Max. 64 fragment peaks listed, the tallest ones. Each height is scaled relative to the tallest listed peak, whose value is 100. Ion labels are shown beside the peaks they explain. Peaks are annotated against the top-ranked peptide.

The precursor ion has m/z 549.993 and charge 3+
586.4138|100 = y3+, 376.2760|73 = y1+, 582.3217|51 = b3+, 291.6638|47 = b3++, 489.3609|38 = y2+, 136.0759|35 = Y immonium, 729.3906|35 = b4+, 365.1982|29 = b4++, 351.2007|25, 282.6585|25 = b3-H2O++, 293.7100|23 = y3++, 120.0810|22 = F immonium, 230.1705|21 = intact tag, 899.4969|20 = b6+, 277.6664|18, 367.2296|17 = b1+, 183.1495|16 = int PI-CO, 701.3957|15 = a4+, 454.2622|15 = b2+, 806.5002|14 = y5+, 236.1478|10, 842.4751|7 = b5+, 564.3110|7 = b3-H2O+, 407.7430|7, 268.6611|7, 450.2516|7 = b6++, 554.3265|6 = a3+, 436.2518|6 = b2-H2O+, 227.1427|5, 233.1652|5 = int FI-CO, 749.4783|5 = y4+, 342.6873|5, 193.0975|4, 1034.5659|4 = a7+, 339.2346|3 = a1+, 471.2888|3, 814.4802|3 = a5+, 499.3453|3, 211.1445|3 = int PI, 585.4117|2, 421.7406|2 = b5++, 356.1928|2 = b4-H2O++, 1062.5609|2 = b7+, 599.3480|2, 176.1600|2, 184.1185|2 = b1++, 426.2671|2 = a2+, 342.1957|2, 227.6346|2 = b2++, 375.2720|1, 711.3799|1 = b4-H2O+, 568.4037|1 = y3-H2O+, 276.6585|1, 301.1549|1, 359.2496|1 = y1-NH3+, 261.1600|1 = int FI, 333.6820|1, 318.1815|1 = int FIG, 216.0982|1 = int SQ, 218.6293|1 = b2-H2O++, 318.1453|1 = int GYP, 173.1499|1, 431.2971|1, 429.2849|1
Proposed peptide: (tmt)-HSQFIGYPIK(tmt) 0.99
PTMs: a TMT 6/10/11-plex tag on the N-terminus and a TMT 6/10/11-plex tag on K10 | Molecular formula: C73[13C]8H124N16[15N]2O18 | Theoretical neutral mass: 1646.9550 Da | Matched intensity: 87% | Species: Drosophila melanogaster

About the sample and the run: Organism: Drosophila melanogaster. Sample details: run type: fraction series; strain: w1118; material: thorax (skeletal muscle), male; mixed conditions: age 1 week and 8 weeks; fraction: 6. Enzymatic digestion was performed using trypsin. The instrument in this experiment was Orbitrap Fusion; ions were fragmented by HCD.